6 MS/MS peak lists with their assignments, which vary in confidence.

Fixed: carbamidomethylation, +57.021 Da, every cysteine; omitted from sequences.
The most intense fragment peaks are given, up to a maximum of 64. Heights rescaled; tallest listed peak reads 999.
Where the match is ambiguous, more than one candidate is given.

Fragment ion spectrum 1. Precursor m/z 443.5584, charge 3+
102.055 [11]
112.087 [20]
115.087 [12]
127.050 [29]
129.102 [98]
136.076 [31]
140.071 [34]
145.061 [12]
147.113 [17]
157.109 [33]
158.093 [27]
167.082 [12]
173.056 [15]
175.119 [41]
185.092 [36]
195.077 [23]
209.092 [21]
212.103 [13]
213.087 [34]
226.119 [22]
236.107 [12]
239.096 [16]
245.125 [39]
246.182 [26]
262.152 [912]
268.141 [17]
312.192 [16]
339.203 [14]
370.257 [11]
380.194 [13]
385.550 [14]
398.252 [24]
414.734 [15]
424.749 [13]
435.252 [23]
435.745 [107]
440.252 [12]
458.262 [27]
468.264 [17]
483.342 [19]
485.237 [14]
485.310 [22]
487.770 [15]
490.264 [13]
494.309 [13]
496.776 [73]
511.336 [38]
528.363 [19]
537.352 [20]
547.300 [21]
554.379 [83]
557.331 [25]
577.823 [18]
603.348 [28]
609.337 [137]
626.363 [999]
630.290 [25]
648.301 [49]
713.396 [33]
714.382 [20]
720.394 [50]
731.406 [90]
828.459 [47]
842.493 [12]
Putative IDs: not identified

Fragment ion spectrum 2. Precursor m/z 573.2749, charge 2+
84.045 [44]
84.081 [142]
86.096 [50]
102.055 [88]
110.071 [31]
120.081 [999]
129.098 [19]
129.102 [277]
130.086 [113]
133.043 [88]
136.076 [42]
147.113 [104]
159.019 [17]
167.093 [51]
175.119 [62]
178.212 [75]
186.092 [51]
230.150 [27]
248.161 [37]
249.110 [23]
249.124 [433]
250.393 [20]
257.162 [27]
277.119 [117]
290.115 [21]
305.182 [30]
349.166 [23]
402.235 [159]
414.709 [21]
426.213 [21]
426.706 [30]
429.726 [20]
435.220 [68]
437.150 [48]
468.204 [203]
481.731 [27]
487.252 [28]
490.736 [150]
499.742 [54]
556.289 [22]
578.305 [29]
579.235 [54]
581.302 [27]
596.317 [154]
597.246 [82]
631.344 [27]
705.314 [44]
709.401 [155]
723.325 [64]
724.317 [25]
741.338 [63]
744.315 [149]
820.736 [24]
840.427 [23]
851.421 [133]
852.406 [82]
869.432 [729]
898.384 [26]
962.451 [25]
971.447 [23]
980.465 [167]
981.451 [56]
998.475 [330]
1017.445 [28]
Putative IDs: {"FEQGS(ph)KTIR": "65%", "FEQGSKT(ph)IR": "30%"}
Annotated peaks under the best match:
- imm. E-H2O, 84.045
- imm. K-NH3, 84.081
- imm. L/I, 86.096
- imm. E, 102.055
- imm. F, 120.081
- y1, 175.119
- int. QG, 186.092
- int. KT, 230.150
- a2, 249.124
- b2, 277.119
- y7-H2O 2+, 426.213
- y7-NH3 2+, 426.706
- y7 2+, 435.220
- y8-H2O 2+, 490.736
- y8 2+, 499.742
- y7-H2O, 851.421
- y7-NH3, 852.406
- y7, 869.432
- b8, 971.447
- y8-H2O, 980.465
- y8-NH3, 981.451
- y8, 998.475

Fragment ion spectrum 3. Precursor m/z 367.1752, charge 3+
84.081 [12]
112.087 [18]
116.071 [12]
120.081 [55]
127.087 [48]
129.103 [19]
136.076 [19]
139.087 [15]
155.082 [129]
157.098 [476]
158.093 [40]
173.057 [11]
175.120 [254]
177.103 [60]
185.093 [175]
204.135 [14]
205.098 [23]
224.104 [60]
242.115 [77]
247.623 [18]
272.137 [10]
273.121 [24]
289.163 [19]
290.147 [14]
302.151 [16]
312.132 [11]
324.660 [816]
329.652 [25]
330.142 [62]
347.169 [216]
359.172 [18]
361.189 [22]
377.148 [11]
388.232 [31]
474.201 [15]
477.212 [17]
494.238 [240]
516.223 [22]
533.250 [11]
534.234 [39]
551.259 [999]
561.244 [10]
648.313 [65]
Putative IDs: {"(ac)-IKS(ph)PGFGDR as its M+1 isotope": "99%"}
Calculated mass: 1097.4907 Da
Annotated peaks:
- imm. K-NH3, 84.081
- imm. R-NH3, 112.087
- imm. F, 120.081
- int. PG-CO, 127.087
- int. PG, 155.082
- y1-NH3, 158.093
- int. GD, 173.057
- y1, 175.120
- int. GF-CO, 177.103
- int. GF, 205.098
- y4 2+, 247.623
- y2-H2O, 272.137
- y2-NH3, 273.121
- y2, 290.147
- int. PGF, 302.151
- y6 2+, 324.660
- y3-NH3, 330.142
- y3, 347.169
- y7-H3PO4 2+, 359.172
- int. GFGD, 377.148
- int. PGFGD, 474.201
- y4-NH3, 477.212
- y4, 494.238
- y5-H2O, 533.250
- y5-NH3, 534.234
- y5, 551.259
- y6, 648.313

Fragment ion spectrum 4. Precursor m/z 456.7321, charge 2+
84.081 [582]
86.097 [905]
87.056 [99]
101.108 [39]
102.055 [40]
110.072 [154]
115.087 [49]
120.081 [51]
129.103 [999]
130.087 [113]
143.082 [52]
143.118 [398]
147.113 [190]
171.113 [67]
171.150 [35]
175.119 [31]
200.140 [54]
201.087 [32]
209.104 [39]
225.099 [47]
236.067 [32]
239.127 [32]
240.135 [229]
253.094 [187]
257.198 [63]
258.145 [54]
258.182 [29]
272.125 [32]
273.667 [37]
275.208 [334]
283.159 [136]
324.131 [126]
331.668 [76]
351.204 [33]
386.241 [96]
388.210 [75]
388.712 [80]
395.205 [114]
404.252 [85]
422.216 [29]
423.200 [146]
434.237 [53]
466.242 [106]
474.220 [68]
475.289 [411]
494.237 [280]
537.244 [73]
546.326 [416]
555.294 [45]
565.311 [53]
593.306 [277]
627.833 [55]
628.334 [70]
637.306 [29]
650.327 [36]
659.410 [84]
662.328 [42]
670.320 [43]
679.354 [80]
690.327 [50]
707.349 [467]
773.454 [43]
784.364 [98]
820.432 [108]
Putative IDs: none found

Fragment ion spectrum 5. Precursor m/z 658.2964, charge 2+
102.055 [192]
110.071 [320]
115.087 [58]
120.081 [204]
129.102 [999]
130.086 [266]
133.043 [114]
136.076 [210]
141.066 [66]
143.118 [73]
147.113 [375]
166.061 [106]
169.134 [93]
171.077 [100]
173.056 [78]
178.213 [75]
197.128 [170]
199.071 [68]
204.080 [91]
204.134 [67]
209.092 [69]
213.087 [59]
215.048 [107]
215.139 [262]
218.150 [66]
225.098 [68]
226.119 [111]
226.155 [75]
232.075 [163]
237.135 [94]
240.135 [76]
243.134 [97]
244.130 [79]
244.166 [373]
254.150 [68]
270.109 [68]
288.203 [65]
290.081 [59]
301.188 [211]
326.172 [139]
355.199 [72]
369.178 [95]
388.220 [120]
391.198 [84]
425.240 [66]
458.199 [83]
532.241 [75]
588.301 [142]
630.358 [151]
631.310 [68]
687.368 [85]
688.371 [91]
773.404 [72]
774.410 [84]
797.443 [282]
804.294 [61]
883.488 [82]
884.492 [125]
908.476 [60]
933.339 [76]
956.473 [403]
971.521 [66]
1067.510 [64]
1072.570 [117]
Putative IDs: unassigned

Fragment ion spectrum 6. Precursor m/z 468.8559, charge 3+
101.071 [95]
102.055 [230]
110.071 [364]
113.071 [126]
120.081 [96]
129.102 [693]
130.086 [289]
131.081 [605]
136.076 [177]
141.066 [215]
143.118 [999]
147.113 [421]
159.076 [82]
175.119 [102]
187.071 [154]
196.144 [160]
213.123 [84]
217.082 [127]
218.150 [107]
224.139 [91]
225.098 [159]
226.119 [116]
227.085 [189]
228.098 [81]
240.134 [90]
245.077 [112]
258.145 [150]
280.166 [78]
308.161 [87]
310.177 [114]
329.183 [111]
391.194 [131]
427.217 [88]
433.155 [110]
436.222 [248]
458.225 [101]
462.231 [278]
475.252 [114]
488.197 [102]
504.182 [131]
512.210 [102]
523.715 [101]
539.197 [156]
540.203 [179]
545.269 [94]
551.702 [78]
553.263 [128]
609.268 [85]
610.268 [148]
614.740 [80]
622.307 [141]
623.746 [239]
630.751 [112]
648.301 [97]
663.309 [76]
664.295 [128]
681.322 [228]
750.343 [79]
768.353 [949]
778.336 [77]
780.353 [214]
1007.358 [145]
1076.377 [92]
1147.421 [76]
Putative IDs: none found

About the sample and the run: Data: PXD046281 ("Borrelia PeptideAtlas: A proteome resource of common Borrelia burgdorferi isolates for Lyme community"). The sample under study is from Borreliella burgdorferi. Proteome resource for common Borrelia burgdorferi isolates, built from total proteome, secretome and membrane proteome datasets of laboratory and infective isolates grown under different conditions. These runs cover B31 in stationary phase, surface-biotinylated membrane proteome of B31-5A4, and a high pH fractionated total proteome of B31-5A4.